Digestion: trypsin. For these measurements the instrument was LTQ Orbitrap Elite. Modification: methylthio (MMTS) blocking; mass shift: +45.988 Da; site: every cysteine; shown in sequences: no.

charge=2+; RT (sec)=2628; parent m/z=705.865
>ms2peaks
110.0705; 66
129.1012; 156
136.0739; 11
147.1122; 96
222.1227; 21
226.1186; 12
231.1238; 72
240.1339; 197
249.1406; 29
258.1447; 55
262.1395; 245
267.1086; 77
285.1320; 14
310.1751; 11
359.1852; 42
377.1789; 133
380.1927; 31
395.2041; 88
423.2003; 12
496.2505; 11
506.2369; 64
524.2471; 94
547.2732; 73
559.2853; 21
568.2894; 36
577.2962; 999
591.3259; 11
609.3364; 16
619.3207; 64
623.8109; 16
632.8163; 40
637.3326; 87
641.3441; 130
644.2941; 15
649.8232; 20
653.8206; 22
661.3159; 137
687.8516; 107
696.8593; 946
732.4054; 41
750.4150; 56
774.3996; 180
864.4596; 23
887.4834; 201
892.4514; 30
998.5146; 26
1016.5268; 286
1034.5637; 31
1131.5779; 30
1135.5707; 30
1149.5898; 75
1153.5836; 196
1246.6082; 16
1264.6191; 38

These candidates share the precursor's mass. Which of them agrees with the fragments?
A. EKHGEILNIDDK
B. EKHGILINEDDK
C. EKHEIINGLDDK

Answer: C
b and y ions matched to peaks: 12 for A, 12 for B and 20 for C.

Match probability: 0.99
Fragment assignments: 110.0705: Imm-H, 129.1012: y1-H2O, 147.1122: y1, 240.1339: b2-H2O, 258.1447: b2, 262.1395: y2, 267.1086: internal-HE, 380.1927: internal-HEI, 395.2041: b3, 496.2505: a4, 506.2369: b4-H2O, 524.2471: b4, 547.2732: y5, 568.2894: y10-H2O(2+), 577.2962: y10(2+), 609.3364: a5, 619.3207: b5-H2O, 623.8109: b11-H2O(2+), 632.8163: b11(2+), 637.3326: b5, 641.3441: y11(2+), 644.2941: y6-NH3, 661.3159: y6, 696.8593: precursor-H2O(2+), 732.4054: b6-H2O, 750.4150: b6, 774.3996: y7, 864.4596: b7, 887.4834: y8, 998.5146: y9-H2O, 1016.5268: y9, 1034.5637: b9, 1131.5779: b10-H2O, 1135.5707: y10-H2O, 1149.5898: b10, 1153.5836: y10, 1246.6082: b11-H2O, 1264.6191: b11